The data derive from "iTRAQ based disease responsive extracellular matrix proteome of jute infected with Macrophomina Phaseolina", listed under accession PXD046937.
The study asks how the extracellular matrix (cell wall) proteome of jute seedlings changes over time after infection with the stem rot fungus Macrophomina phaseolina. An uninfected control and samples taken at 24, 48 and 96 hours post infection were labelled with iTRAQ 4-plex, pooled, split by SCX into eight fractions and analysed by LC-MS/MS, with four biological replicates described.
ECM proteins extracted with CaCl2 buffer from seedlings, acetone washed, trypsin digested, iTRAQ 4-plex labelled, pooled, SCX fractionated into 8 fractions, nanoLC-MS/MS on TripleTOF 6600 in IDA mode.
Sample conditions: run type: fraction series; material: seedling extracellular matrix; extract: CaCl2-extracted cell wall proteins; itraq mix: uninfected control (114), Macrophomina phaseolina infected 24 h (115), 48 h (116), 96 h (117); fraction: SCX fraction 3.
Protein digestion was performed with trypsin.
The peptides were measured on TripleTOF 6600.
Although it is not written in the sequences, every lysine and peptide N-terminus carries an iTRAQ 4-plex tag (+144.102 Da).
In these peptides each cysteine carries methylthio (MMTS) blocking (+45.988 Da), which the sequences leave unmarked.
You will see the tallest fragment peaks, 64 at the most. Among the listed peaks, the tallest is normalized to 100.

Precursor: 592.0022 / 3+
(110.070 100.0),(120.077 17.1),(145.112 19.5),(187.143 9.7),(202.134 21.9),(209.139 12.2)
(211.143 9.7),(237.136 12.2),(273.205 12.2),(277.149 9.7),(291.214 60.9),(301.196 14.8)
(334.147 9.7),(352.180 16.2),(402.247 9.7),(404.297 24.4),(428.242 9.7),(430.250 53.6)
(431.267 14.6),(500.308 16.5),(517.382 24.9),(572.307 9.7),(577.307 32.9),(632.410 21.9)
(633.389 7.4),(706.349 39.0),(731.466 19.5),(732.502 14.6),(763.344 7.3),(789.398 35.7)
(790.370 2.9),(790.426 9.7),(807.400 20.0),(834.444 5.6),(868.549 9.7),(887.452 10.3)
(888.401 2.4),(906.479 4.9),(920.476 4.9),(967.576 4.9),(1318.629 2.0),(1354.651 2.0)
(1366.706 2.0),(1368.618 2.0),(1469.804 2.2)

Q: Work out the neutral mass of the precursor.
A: 1772.985 Da, where the mass equals 3 times (m/z − 1.00728).

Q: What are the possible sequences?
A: GVEFETVHVDLLK
Match probability: 99%

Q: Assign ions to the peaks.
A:
- H immonium, 110.07
- y1, 291.21
- b3, 430.25
- b5, 706.35
- b6-H2O, 789.40
- b4, 577.31
- y3, 517.38
- y2, 404.30
- y4, 632.41
- b1, 202.13
- b6, 807.40
- y5, 731.47
- b2, 301.20
- internal-VH-CO, 209.14
- internal-VH, 237.14
- a2, 273.21
- a3, 402.25
- y6, 868.55
- b7, 906.48